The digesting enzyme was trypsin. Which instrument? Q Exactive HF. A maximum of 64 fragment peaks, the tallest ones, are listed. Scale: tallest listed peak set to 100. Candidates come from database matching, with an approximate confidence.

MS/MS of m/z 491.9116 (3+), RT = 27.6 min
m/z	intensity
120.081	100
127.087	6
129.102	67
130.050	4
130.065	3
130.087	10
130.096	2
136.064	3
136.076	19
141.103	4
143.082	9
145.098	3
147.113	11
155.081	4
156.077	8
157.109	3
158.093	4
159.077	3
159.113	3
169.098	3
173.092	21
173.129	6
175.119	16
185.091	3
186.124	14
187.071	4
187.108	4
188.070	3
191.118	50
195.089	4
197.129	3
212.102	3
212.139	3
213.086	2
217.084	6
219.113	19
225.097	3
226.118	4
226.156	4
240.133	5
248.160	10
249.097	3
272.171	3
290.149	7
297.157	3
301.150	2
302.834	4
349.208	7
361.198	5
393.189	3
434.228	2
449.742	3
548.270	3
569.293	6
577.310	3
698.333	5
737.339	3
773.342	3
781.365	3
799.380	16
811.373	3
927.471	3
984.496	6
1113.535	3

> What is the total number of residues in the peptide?
It has 14 residues.

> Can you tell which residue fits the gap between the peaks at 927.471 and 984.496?
The gap is 57.025, which matches glycine (G), residue mass 57.021.

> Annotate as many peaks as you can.
y1 +K at 147.113 | y2 +T at 248.160 | y3 +T at 349.208 | y5 +GY at 569.293 | y6 +E at 698.333 | y7 +T at 799.380 | y8 +K at 927.471 | y9 +G at 984.496 | y10 +E at 1113.535 | b2 +AF at 219.113 | b3 +A at 290.149 | y1-18 at 129.102 | y1-17 at 130.087 | y7-18 at 781.365 | y10-18(2+) at 548.270 | a2 at 191.118 | AA internal at 143.082 | EG-28 internal at 159.077 | GK internal at 186.124 | EG internal at 187.071 | immonium F at 120.081 | immonium Y at 136.076

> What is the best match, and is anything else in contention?
AFAAEGKTEGYTTK (prob. 0.99)

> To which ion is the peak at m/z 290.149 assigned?
m/z 290.149 is b3: the first 3 residues (AFA), charge 1+.